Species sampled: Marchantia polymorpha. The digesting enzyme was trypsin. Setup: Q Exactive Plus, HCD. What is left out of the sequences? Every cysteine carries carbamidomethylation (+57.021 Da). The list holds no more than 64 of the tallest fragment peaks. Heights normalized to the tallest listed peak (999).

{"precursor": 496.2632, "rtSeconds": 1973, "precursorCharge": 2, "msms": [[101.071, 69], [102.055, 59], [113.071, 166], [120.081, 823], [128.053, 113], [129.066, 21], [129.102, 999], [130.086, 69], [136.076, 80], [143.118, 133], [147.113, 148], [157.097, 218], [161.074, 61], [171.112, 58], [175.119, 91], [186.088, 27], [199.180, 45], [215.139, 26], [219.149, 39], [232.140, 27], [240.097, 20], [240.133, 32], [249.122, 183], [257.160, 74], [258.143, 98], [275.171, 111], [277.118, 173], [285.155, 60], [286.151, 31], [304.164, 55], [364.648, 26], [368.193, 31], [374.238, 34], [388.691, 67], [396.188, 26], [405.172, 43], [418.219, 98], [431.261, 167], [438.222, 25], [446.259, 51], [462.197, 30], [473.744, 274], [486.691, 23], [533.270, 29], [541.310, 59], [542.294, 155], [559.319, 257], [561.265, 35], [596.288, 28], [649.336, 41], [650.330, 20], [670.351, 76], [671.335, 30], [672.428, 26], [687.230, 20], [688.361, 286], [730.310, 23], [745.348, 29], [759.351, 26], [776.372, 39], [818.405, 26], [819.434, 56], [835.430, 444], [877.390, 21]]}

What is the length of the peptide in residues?
Length: 9 residues.

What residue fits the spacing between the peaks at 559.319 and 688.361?
Gap: 129.042 | Match: glutamate (E) | Residue mass: 129.043

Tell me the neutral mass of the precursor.
990.512 Da [(m/z − 1.00728) × 2].

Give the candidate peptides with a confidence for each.
* GVFEQGVQK (99%)

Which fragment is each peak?
101.071 is Imm-Q, 102.055 is Imm-E, 120.081 is Imm-F, 129.102 is a2, 130.086 is y1-NH3, 147.113 is y1, 157.097 is b2, 186.088 is internal-QG, 249.122 is internal-FE-CO, 257.160 is y2-H2O, 258.143 is y2-NH3, 275.171 is y2, 277.118 is internal-FE, 285.155 is internal-QGV, 304.164 is b3, 374.238 is y3, 418.219 is y7^2+, 431.261 is y4, 462.197 is internal-FEQG, 533.270 is a5, 542.294 is y5-NH3, 559.319 is y5, 561.265 is b5, 670.351 is y6-H2O, 671.335 is y6-NH3, 688.361 is y6, 818.405 is y7-NH3, 835.430 is y7

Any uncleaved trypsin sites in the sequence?
None.